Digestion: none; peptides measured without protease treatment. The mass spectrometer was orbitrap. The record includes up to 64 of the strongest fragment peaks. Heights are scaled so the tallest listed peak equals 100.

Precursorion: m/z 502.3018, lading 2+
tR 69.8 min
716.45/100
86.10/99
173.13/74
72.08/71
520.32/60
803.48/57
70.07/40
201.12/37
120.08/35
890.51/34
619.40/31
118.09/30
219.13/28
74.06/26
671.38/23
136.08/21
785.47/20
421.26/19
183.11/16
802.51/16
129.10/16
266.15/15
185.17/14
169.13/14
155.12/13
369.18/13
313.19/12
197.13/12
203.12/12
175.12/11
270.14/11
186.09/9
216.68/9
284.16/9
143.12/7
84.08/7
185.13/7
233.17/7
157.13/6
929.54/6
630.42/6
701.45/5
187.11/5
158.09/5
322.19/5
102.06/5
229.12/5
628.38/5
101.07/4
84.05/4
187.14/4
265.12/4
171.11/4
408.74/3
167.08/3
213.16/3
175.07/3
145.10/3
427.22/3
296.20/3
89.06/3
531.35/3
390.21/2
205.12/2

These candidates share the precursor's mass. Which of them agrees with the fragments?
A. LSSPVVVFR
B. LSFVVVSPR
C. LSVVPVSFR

A, i.e. LSSPVVVFR. Looking at matched b and y ions, we get 9 for A, 4 for B and 5 for C.

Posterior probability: 0.99
Peak identities:
- y1 +R, 175.12
- y2 +F, 322.19
- y3 +V, 421.26
- y4 +V, 520.32
- y5 +V, 619.40
- y6 +P, 716.45
- y7 +S, 803.48
- y8 +S, 890.51
- b2 +LS, 201.12
- y1-NH3, 158.09
- y7-H2O, 785.47
- b2-H2O, 183.11
- b3-H2O, 270.14
- a2, 173.13
- internal-PV-CO, 169.13
- internal-SS, 175.07
- internal-PV, 197.13
- internal-SPV-H2O, 266.15
- internal-SPV, 284.16
- internal-PVV, 296.20
- imm. P, 70.07
- imm. V, 72.08
- imm. L/I, 86.10
- imm. F, 120.08